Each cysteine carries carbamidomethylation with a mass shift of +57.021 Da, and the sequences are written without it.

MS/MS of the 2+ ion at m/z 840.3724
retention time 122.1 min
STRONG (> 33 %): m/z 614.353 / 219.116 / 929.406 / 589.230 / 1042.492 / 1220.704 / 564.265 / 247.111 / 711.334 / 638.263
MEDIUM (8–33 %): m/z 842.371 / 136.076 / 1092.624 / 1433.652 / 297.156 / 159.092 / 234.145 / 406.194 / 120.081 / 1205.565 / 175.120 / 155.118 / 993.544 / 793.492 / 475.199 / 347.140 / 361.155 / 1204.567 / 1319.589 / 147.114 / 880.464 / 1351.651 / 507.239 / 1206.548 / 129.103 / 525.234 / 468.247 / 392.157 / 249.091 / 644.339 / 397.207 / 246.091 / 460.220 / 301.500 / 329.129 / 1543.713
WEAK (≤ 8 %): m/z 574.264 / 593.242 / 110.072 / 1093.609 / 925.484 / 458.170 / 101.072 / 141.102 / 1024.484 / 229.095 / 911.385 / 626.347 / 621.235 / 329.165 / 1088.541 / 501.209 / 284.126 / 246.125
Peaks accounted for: y1 +K at 147.114 | y2 +S at 234.145 | y4 +GD at 406.194 | y5 +T at 507.239 | y6 +G at 564.265 | y7 +F at 711.334 | y8 +M at 842.371 | y9 +S at 929.406 | y10 +I at 1042.492 | y11 +Y at 1205.565 | y12 +N at 1319.589 | y13 +N at 1433.652 | b2 +M[Oxidation]V at 247.111 | b3 +N at 361.155 | b4 +N at 475.199 | b5 +Y at 638.263 | y1-H2O at 129.103 | y9-H2O at 911.385 | y10-H2O at 1024.484 | b3-CH4SO at 297.156 | b4-NH3 at 458.170 | b5-CH4SO at 574.264 | b5-NH3 at 621.235 | a2 at 219.116 | internal NN at 229.095 | internal NNY at 392.157 | immonium F at 120.081 | immonium Y at 136.076
Possible sequences:
1) M[Oxidation]VNNYISMFGTGDSK [near certain, 99%]
PTMs: oxidation on M1
Monoisotopic mass: 1678.7331 Da
Precursor error: -1.7 ppm
Share of listed intensity explained: 55%
Backbone bonds with an ion: 12 of 14
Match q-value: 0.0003
Species: Gallus gallus
Precursor neutral mass: 1678.730 Da
Stretches of unproven order: M1-V2, G12-D13

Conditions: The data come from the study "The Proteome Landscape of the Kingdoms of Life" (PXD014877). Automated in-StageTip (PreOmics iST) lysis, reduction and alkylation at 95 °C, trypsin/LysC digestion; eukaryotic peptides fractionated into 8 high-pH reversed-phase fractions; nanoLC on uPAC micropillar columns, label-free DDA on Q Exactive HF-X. The sample: organism: Gallus gallus; fraction: high-pH fraction 7. Digestion enzyme: trypsin. The fragments were produced by HCD.